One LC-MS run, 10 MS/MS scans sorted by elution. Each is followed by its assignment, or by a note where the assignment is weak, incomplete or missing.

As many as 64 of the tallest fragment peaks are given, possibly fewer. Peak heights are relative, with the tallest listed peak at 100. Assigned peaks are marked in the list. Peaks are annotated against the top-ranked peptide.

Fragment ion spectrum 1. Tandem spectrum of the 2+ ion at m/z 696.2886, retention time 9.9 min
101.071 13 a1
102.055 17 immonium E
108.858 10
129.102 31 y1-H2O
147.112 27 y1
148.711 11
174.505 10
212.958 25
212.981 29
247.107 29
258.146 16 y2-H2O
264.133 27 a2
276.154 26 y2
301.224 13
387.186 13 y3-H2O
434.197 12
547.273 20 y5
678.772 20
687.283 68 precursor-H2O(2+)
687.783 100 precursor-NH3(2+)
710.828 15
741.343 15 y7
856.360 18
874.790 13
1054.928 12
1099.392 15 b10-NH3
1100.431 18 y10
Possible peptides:
1) QYDEDGHAAEEK (good, 90%)
Formula: C57H82N16O25
Calculated monoisotopic mass: 1390.5637 Da
Mass error: -0.8 ppm
Residues whose order the peaks leave open: Q1-Y2, D3-D5, G6-H7, A8-E10

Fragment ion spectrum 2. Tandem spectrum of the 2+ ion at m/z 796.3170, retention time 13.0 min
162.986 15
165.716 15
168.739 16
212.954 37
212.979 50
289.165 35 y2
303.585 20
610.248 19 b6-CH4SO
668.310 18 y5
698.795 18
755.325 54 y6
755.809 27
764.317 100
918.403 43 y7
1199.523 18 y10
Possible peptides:
1) M[Oxidation]MNGSHYSYSENR (tentative, 60%)
2) MM[Oxidation]NGSHYSYSENR (speculative, 30%)
The doubt is over which residue is modified.

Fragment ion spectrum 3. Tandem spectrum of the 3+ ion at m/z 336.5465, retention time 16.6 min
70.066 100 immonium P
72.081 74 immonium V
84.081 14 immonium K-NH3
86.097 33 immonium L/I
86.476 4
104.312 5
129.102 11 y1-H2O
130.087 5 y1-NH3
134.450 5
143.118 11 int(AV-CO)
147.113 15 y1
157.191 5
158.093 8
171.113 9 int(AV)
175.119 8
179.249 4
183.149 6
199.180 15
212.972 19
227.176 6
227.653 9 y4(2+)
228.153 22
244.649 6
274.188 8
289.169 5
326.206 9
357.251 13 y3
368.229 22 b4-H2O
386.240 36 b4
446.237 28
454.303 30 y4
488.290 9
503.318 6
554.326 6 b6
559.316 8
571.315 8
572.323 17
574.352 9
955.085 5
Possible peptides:
1) KAVSPAPPIK (good, 90%)
Formula: C47H82N12O12
Calculated monoisotopic mass: 1006.6175 Da
Mass error: +0.2 ppm
Residues whose order the peaks leave open: K1-S4, P5-A6, P8-I9

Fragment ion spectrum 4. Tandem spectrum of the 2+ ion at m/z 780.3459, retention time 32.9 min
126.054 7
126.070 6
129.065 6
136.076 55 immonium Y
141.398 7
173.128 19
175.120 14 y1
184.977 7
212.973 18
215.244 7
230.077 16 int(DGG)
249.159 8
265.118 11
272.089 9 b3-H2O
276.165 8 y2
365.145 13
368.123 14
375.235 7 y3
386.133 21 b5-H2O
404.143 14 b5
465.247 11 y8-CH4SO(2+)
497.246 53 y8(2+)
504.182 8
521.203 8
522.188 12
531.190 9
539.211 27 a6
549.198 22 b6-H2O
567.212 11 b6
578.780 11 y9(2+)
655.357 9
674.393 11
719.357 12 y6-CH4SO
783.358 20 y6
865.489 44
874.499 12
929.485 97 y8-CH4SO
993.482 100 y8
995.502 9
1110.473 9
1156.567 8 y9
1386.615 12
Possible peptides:
1) SSDGGYPLNM[Oxidation]M[Oxidation]VTR (good, 90%)
Formula: C63H102N18O24S2
Calculated monoisotopic mass: 1558.6756 Da
Mass error: +1.1 ppm
Residues whose order the peaks leave open: S1-G5, P7-L8, N9-M11

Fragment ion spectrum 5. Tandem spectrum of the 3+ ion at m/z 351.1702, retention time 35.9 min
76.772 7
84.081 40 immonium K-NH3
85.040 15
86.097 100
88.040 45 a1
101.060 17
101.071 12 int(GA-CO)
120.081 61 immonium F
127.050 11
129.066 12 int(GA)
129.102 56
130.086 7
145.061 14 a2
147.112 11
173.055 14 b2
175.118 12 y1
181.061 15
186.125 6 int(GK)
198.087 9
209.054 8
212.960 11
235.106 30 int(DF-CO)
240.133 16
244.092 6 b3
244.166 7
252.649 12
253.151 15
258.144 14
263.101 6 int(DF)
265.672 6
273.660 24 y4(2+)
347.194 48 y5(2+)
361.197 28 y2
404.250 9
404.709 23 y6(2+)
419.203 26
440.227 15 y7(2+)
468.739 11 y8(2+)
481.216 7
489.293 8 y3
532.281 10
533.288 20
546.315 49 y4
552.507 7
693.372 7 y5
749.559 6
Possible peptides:
1) DGADFGKWR (firm, 99%)
Formula: C47H66N14O14
Calculated monoisotopic mass: 1050.4883 Da
Mass error: +0.5 ppm
Residues whose order the peaks leave open: none

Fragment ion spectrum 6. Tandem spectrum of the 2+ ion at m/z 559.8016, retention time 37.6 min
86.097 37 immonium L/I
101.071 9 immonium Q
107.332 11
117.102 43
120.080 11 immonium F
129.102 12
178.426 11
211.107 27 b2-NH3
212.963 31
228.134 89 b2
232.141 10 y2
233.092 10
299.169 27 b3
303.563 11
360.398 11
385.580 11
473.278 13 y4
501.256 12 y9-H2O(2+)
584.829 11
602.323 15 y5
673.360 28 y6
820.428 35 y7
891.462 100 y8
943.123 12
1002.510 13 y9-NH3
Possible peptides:
1) VQAFAEQLGR (firm, 99%)
Formula: C49H79N15O15
Calculated monoisotopic mass: 1117.5880 Da
Mass error: +0.6 ppm
Residues whose order the peaks leave open: V1-Q2, Q7-L8, G9-R10

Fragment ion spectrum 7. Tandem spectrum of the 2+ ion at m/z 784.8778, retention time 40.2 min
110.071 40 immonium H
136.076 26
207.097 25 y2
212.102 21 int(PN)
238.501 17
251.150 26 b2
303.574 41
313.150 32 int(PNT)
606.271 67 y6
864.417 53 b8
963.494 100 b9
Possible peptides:
1) LHLADAQDVPNTSTS (good, 90%)
Formula: C65H105N19O26
Calculated monoisotopic mass: 1567.7478 Da
Mass error: -4.3 ppm
Residues whose order the peaks leave open: L1-H2, L3-D8, P10-S13, T14-S15

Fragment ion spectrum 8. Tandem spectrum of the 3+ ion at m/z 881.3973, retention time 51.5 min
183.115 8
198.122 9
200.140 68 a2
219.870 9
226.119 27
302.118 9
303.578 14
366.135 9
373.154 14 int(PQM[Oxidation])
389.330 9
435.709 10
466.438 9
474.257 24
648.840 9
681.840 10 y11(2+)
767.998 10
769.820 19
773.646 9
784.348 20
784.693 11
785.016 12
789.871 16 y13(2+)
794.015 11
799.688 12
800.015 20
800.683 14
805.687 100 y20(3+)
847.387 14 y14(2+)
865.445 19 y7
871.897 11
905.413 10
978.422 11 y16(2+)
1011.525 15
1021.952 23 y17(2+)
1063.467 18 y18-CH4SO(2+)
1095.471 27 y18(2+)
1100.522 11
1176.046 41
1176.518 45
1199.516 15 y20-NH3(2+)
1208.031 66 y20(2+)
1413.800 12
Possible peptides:
1) NIPQM[Oxidation]SFDDTDREPDQTFSLNR (good, 90%)
Formula: C110H168N32O42S
Calculated monoisotopic mass: 2641.1715 Da
Mass error: -0.5 ppm
Residues whose order the peaks leave open: N1-I2, P3-Q4, F7-D8, T10-D11, R12-D15, Q16-R22

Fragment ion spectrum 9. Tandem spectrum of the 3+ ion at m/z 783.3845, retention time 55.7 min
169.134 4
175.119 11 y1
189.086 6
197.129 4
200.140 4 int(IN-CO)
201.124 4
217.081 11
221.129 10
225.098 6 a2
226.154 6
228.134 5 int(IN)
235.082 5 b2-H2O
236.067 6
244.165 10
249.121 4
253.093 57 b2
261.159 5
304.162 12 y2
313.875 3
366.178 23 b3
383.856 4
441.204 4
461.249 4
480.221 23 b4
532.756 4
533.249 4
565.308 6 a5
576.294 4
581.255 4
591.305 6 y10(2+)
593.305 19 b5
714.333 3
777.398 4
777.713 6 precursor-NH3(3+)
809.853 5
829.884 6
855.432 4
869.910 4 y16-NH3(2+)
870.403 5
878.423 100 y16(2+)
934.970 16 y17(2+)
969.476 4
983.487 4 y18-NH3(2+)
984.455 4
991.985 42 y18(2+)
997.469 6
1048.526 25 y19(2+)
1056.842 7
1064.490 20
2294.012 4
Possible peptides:
1) DHINLPGFSGENPLRGPNEER (good, 90%)
Formula: C100H154N32O34
Calculated monoisotopic mass: 2347.1305 Da
Mass error: +0.5 ppm
Residues whose order the peaks leave open: D1-H2, P6-E11, N12-E19

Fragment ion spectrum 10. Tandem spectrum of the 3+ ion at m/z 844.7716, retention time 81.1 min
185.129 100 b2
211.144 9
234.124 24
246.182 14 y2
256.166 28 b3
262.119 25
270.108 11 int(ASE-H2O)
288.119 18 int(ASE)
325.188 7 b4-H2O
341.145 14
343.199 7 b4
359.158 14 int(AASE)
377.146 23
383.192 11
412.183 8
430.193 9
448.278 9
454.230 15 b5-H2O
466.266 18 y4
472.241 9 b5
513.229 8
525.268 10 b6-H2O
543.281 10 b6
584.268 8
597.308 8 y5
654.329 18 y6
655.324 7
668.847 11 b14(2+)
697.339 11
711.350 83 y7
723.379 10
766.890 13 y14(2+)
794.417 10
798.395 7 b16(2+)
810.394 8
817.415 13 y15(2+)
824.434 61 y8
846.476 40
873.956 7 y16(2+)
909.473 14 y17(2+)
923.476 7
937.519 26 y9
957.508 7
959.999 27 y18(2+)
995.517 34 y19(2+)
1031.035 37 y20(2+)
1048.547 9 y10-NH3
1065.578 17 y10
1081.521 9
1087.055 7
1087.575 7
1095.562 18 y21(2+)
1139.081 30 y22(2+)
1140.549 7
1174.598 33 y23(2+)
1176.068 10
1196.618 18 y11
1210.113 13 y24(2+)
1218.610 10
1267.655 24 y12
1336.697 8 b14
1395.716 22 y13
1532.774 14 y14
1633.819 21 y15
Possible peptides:
1) LAASEAATAITHQAMQILGGMGYVK (firm, 99%)
Formula: C110H182N30O34S2
Calculated monoisotopic mass: 2531.2876 Da
Mass error: +2.1 ppm
Residues whose order the peaks leave open: G22-Y23, V24-K25

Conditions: The material is from Bos taurus. Sample conditions: strain: German Holstein; material: kidney cortex and medulla; medium: total mixed ration, 15% crude protein. The digestion used trypsin. Note that the instrument was Q Exactive HF.